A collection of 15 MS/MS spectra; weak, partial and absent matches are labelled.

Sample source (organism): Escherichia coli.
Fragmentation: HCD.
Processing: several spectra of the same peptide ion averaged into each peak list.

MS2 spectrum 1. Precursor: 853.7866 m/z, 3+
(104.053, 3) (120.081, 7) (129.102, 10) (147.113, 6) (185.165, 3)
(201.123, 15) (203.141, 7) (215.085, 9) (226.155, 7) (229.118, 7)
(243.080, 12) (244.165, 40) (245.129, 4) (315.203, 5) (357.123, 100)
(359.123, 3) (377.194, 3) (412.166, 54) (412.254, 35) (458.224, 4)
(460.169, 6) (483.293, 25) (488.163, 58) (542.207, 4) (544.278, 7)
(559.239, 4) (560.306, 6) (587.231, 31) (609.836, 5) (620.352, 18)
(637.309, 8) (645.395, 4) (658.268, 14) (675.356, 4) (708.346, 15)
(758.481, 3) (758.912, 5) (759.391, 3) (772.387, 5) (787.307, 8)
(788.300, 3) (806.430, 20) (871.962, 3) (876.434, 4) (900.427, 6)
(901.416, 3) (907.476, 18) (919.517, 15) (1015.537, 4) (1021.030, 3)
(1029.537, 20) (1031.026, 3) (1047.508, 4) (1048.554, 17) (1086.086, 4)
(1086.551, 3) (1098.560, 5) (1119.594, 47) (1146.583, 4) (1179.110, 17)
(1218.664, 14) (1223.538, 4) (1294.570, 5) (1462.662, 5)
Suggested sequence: KVDDNTVQFVLTRPEAPFLADLA
Confidence: 90%
Could also be: none
Annotation: 203.14 y2+, 458.22 b4+, 772.39 b7+, 1047.51 b9+, 1146.58 b10+, 758.91 b13++, 871.96 b15++, 907.48 b16++, 1029.54 b18++, 1086.09 b19++, 1179.11 b21++, 1021.03 b18-NH3++, 315.20 a3+, 120.08 F immonium

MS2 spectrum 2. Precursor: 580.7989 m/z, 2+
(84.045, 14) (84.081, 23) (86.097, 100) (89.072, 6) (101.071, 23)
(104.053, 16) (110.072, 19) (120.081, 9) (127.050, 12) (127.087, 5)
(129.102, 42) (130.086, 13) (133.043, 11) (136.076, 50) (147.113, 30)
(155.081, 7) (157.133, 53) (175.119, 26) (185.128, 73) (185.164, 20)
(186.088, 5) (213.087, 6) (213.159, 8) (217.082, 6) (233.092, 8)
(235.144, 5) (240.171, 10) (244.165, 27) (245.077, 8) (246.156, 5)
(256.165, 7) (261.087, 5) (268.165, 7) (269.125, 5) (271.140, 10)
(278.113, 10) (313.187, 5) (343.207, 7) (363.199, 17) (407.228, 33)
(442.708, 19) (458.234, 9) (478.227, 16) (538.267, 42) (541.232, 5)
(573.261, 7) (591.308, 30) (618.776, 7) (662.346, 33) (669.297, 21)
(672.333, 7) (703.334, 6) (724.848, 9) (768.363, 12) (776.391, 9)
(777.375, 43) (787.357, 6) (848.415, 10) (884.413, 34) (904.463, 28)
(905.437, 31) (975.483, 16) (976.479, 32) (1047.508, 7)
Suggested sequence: LAAGAN[+0.9840]ALDTSR
Confidence: 99%
Could also be: none
Annotation: 175.12 y1+, 363.20 y3+, 478.23 y4+, 591.31 y5+, 662.35 y6+, 777.38 y7+, 848.42 y8+, 905.44 y9+, 976.48 y10+, 1047.51 y11+, 185.13 b2+, 256.17 b3+, 313.19 b4+, 157.13 a2+, 217.08 int DT, 271.14 int AAGA, 86.10 L/I immonium

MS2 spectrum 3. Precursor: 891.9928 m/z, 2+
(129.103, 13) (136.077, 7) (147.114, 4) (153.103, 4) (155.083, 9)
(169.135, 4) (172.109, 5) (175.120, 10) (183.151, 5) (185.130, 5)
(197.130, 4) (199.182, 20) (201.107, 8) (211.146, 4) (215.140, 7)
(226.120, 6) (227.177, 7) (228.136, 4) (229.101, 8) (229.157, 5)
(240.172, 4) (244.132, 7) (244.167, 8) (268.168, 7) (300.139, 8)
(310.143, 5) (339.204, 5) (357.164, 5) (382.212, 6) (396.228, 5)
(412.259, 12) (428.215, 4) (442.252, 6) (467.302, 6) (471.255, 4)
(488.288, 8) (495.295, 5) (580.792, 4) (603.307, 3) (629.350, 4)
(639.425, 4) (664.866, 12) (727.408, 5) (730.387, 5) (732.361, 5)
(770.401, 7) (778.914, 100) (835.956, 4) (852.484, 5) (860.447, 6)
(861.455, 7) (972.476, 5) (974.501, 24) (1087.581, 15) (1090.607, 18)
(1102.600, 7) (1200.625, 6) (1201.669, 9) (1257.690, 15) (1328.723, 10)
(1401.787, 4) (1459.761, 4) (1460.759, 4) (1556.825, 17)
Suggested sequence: LIPMAGLINKEDELAR
Confidence: 99%
Could also be: none
Annotation: 175.12 y1+, 488.29 y4+, 603.31 y5+, 732.36 y6+, 860.45 y7+, 974.50 y8+, 1087.58 y9+, 1257.69 y11+, 629.35 y11++, 1328.72 y12+, 664.87 y12++, 1459.76 y13+, 730.39 y13++, 1556.83 y14+, 778.91 y14++, 227.18 b2+, 471.26 y4-NH3+, 770.40 y14-NH3++, 199.18 a2+, 183.15 int IP-CO, 185.13 int LA, 201.11 int PM-CO, 211.15 int IP, 228.14 int IN, 229.10 int PM, 300.14 int PMA, 357.16 int PMAG, 1460.76 y13+ 13C

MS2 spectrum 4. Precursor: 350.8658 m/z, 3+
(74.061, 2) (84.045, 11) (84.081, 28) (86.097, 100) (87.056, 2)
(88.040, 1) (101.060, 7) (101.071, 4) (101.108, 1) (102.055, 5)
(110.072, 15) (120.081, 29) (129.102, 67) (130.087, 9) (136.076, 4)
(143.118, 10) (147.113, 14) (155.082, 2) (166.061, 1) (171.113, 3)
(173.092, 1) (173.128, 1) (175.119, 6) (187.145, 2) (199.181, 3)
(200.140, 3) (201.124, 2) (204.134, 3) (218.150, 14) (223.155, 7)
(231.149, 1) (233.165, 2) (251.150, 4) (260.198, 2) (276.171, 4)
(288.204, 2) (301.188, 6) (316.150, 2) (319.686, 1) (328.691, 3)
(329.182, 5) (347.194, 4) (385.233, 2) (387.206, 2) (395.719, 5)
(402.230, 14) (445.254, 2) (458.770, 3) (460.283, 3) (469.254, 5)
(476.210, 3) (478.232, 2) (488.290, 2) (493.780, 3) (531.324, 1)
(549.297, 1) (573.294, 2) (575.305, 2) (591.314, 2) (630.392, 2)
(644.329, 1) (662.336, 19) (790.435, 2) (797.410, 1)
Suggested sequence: LFKSDIEAK
Confidence: 99%
Could also be: none
Annotation: 147.11 y1+, 74.06 y1++, 218.15 y2+, 347.19 y3+, 575.31 y5+, 662.34 y6+, 790.44 y7+, 395.72 y7++, 469.25 y8++, 591.31 b5+, 129.10 y1-H2O+, 130.09 y1-NH3+, 200.14 y2-H2O+, 201.12 y2-NH3+, 329.18 y3-H2O+, 644.33 y6-H2O+, 387.21 y7-NH3++, 233.17 a2+, 276.17 int FK, 316.15 int SDI, 478.23 int FKSD, 84.05 E-H2O immonium, 84.08 K-NH3 immonium, 86.10 L/I immonium, 88.04 D immonium, 101.11 K immonium, 102.06 E immonium, 120.08 F immonium

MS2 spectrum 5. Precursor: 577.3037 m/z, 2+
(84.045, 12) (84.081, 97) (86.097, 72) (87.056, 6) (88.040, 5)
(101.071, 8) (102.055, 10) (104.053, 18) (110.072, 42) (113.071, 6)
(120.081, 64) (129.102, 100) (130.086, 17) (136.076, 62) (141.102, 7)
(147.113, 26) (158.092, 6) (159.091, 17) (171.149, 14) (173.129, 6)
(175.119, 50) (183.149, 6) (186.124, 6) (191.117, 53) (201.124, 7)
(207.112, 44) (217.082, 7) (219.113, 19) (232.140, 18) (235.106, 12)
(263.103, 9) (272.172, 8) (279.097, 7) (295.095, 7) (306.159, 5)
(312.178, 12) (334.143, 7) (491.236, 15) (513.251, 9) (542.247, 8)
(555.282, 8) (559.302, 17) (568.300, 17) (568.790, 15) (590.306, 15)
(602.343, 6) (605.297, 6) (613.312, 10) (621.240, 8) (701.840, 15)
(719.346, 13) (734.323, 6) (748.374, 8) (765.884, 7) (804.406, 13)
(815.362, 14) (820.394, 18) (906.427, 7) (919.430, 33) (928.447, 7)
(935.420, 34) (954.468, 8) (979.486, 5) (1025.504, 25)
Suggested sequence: KPISN[+0.9840]GAFYR
Confidence: 99%
Could also be: none
Annotation: 175.12 y1+, 613.31 y5+, 815.36 y7+, 928.45 y8+, 1025.50 y9+, 513.25 y9++, 979.49 b9+, 158.09 y1-NH3+, 568.30 parent-H2O++, 568.79 parent-NH3++, 84.08 K-NH3 immonium, 86.10 L/I immonium, 120.08 F immonium, 136.08 Y immonium

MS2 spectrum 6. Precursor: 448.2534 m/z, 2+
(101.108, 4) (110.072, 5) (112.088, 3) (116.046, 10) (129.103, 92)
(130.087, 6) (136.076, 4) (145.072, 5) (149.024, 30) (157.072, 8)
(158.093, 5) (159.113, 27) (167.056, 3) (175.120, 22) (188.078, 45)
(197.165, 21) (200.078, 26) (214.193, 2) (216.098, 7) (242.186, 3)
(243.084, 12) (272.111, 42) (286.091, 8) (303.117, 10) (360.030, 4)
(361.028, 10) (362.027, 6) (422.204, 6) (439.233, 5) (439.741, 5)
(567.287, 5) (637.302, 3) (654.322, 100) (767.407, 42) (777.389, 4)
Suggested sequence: KISQYTR
Confidence: 99%
Could also be: none
Annotation: 175.12 y1+, 439.23 y3+, 567.29 y4+, 654.32 y5+, 767.41 y6+, 242.19 b2+, 158.09 y1-NH3+, 422.20 y3-NH3+, 637.30 y5-NH3+, 101.11 a1+, 214.19 a2+, 439.74 parent-NH3++, 112.09 R-NH3 immonium, 136.08 Y immonium

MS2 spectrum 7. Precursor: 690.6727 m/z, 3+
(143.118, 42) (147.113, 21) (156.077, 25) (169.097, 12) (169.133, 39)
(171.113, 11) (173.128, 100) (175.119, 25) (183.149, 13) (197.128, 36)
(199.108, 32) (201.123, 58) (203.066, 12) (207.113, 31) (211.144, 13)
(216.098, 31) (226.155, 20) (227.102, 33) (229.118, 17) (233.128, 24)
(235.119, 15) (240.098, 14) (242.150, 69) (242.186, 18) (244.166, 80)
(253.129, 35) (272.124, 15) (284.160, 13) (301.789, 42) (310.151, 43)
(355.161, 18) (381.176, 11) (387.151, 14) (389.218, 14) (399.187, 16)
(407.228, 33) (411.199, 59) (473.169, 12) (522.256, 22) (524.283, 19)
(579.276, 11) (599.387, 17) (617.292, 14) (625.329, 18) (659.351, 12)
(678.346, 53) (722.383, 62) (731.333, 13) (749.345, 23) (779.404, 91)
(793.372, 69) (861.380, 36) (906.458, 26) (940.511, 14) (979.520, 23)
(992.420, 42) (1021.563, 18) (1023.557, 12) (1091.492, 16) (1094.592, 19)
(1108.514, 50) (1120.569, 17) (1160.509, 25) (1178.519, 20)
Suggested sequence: KPYPEMDMVSIGPTITGPH
Confidence: 99%
Could also be: none
Annotation: 156.08 y1+, 253.13 y2+, 310.15 y3+, 411.20 y4+, 524.28 y5+, 625.33 y6+, 722.38 y7+, 779.40 y8+, 979.52 y10+, 226.16 b2+, 389.22 b3+, 861.38 b7+, 992.42 b8+, 1091.49 b9+, 1178.52 b10+, 235.12 y2-H2O+, 1160.51 b10-H2O+, 473.17 int PEMD

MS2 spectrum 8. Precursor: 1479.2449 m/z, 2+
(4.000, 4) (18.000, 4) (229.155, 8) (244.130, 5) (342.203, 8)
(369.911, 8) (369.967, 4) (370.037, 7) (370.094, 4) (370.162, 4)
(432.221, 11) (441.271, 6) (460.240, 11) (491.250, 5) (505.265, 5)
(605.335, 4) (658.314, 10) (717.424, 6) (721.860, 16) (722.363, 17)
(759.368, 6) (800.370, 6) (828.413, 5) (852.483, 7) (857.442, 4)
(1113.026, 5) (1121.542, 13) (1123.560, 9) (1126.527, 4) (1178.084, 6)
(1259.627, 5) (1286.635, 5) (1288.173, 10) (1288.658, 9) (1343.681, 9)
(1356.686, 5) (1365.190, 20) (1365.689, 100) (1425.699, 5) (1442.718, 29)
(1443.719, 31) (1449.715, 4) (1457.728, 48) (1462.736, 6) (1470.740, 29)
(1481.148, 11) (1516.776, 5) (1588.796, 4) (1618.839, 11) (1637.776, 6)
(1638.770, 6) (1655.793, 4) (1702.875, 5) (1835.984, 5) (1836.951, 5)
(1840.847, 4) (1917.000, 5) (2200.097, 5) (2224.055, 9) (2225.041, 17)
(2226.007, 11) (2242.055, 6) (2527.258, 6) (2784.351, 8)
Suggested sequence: LDLVYLPMGVTTPDIWGGNRTPEQER
Confidence: 90%
Could also be: none
Annotation: 432.22 y3+, 658.31 y5+, 759.37 y6+, 1442.72 y12+, 1365.19 y24++, 342.20 b3+, 441.27 b4+, 717.42 b6+, 1126.53 y10-NH3+, 1425.70 y12-NH3+, 1637.78 y14-NH3+, 2224.06 y20-NH3+, 1356.69 y24-NH3++, 1470.74 parent-NH3++, 491.25 int DLVY, 1443.72 y12+ 13C, 1638.77 y14-NH3+ 13C, 2225.04 y20-NH3+ 13C

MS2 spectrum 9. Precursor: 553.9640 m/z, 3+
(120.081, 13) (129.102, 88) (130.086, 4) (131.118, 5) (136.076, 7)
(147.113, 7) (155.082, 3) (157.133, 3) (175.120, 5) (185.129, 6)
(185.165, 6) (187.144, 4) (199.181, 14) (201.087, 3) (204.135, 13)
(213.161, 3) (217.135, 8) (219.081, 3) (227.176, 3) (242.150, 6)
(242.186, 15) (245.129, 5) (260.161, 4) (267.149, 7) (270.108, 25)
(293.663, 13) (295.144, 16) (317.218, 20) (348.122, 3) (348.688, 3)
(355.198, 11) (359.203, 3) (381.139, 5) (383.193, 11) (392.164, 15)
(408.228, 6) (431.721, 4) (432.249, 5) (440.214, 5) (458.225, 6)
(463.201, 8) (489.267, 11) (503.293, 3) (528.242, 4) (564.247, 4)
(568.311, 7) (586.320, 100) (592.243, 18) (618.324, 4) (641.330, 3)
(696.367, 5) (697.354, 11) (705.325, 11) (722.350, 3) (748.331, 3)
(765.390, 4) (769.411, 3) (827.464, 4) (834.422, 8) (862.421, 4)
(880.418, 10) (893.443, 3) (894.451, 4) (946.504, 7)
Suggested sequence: LKPFM[+15.9949]AELQPGDLGK
Confidence: 99%
Could also be: none
Annotation: 147.11 y1+, 204.14 y2+, 317.22 y3+, 432.25 y4+, 489.27 y5+, 586.32 y6+, 293.66 y6++, 827.46 y8+, 242.19 b2+, 946.50 b8+, 129.10 y1-H2O+, 130.09 y1-NH3+, 568.31 y6-H2O+, 696.37 y7-H2O+, 697.35 y7-NH3+, 348.69 y7-H2O++, 765.39 y14-NH3++, 270.11 int PGD, 348.12 int M[+15.9949]AE, 383.19 int PGDL, 392.16 int PFM[+15.9949], 440.21 int PGDLG, 463.20 int PFM[+15.9949]A, 592.24 int PFM[+15.9949]AE, 705.33 int PFM[+15.9949]AEL, 120.08 F immonium

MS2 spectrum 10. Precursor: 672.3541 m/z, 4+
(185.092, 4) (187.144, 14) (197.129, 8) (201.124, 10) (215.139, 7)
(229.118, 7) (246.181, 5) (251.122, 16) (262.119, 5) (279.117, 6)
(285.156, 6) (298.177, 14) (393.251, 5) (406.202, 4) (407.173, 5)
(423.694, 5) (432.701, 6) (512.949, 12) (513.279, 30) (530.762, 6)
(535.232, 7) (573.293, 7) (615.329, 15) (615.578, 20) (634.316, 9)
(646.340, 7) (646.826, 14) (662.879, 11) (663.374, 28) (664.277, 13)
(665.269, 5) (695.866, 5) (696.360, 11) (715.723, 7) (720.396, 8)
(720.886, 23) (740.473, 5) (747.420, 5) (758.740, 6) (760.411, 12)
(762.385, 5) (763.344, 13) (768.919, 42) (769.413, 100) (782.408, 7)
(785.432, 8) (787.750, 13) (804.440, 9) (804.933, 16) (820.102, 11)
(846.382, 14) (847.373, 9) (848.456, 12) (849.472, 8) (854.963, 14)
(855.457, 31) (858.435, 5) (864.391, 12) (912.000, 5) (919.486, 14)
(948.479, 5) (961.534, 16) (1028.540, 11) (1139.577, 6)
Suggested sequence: LDPSEYANVKAQFVLRASDLHNAK
Confidence: 90%
Could also be: none
Annotation: 785.43 y14++, 849.47 y15++, 715.72 y19+++, 758.74 y20+++, 787.75 y21+++, 820.10 y22+++, 615.33 y22++++, 858.44 y23+++, 229.12 b2+, 201.12 a2+, 298.18 a3+, 615.58 y22++++ 13C

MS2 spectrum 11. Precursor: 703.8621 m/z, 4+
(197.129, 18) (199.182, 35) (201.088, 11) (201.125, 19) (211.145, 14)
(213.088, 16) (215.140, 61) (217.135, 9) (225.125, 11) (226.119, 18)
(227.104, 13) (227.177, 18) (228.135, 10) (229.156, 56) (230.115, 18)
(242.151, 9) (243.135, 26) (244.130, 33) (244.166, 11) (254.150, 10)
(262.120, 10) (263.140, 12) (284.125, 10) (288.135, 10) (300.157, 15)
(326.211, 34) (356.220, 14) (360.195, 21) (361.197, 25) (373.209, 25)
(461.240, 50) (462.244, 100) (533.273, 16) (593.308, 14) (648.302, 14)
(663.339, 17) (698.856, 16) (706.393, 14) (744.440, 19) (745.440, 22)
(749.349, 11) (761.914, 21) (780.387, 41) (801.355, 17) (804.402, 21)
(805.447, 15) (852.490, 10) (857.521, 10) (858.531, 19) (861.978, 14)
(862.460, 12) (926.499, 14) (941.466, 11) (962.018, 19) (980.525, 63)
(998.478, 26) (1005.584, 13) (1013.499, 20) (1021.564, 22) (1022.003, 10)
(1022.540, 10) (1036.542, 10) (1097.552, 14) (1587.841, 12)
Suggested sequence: LAALLDSGINDAVYAEVVGHGEVWSAR
Confidence: 90%
Could also be: none
Annotation: 804.40 y7+, 941.47 y8+, 998.48 y9+, 1097.55 y10+, 663.34 y12++, 698.86 y13++, 780.39 y14++

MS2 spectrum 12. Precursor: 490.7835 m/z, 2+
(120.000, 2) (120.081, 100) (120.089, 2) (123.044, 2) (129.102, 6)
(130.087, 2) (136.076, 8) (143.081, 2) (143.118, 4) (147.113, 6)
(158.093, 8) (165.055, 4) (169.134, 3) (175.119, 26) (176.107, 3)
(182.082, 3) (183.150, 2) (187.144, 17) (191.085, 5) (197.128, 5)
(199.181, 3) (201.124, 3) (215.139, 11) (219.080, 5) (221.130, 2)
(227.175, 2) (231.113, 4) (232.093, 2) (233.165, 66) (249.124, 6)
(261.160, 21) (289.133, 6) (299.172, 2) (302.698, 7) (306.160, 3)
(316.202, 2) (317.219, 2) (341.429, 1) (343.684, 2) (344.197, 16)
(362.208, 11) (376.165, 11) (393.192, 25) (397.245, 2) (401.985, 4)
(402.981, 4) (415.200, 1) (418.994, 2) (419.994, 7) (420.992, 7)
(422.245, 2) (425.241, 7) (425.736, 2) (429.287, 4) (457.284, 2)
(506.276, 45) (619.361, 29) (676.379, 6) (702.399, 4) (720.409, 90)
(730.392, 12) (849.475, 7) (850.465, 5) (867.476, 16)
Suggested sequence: LFTLISMR
Confidence: 99%
Could also be: none
Annotation: 175.12 y1+, 306.16 y2+, 393.19 y3+, 506.28 y4+, 619.36 y5+, 720.41 y6+, 867.48 y7+, 261.16 b2+, 362.21 b3+, 158.09 y1-NH3+, 289.13 y2-NH3+, 376.17 y3-NH3+, 702.40 y6-H2O+, 849.48 y7-H2O+, 425.24 y7-H2O++, 344.20 b3-H2O+, 457.28 b4-H2O+, 233.17 a2+, 187.14 int TL-CO, 191.09 int SM-CO, 197.13 int TL-H2O, 199.18 int LI-CO, 201.12 int IS, 215.14 int TL, 219.08 int SM, 221.13 int FT-CO, 227.18 int LI, 231.11 int FT-H2O, 249.12 int FT, 120.08 F immonium, 425.74 y7-H2O++ 13C, 850.47 y7-H2O+ 13C

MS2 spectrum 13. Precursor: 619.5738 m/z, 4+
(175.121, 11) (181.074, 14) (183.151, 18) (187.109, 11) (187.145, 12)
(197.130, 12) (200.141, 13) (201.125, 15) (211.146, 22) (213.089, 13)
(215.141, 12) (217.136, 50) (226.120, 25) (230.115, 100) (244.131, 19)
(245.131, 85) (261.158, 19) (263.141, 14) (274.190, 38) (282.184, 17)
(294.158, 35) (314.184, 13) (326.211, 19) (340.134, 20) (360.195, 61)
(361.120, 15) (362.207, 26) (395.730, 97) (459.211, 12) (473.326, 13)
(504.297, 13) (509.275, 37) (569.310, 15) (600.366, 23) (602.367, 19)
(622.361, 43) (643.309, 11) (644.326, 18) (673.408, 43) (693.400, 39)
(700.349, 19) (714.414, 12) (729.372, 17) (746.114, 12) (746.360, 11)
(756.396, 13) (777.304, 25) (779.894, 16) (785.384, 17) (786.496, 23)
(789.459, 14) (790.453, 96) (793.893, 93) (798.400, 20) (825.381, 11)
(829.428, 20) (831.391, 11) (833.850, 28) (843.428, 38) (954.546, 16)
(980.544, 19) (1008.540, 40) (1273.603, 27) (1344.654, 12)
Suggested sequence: KNAPGTMMILRDEEVPALFTNK
Confidence: 99%
Could also be: none
Annotation: 261.16 y2+, 362.21 y3+, 509.28 y4+, 622.36 y5+, 693.40 y6+, 790.45 y7+, 395.73 y7++, 314.18 b3+, 569.31 b6+, 700.35 b7+, 831.39 b8+, 729.37 b13++, 793.89 b14++, 843.43 b15++, 244.13 y2-NH3+, 226.12 b2-NH3+, 785.38 b14-NH3++, 282.18 int PAL

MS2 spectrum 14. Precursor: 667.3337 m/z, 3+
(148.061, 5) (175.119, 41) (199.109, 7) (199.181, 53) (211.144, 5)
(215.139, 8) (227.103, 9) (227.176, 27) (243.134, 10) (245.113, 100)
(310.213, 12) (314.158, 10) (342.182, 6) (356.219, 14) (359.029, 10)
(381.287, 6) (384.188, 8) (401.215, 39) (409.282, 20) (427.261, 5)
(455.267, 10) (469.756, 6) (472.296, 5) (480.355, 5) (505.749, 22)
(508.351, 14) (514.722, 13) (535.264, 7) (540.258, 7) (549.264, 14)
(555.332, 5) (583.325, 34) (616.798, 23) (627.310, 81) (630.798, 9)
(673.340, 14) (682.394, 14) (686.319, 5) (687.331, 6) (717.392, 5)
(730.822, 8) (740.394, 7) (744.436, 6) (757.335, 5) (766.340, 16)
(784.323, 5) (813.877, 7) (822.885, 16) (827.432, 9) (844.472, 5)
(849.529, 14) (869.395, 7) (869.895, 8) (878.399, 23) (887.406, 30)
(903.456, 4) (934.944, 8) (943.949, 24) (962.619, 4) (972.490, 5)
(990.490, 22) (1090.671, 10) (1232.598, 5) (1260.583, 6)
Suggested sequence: LALTNSGC[+57.0215]LNESDSHIIR
Confidence: 55%
Could also be: something else, probability 45%
Annotation: 175.12 y1+, 740.39 y6+, 827.43 y7+, 943.95 y17++, 1260.58 b12+, 934.94 y17-H2O++, 1232.60 a12+

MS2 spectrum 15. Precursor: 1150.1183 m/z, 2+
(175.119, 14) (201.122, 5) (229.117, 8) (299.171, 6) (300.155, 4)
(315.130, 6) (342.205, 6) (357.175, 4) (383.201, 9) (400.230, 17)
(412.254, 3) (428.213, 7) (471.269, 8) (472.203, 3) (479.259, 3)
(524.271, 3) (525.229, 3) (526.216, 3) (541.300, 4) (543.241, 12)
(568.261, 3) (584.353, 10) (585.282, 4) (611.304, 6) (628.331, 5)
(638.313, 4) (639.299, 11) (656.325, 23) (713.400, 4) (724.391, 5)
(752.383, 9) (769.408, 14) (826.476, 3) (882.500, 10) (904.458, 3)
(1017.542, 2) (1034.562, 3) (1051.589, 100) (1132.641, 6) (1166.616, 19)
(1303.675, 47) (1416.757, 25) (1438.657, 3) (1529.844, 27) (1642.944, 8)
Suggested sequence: LDLEN[+0.9840]AILIHDPQLELAPQR
Confidence: 99%
Could also be: none
Annotation: 175.12 y1+, 400.23 y3+, 471.27 y4+, 584.35 y5+, 713.40 y6+, 826.48 y7+, 1051.59 y9+, 1166.62 y10+, 1303.68 y11+, 1416.76 y12+, 1529.84 y13+, 1642.94 y14+, 229.12 b2+, 342.21 b3+, 383.20 y3-NH3+, 1034.56 y9-NH3+, 568.26 b5-H2O+, 639.30 b6-H2O+, 752.38 b7-H2O+, 201.12 a2+, 300.16 int N[+0.9840]AI, 479.26 int LIHD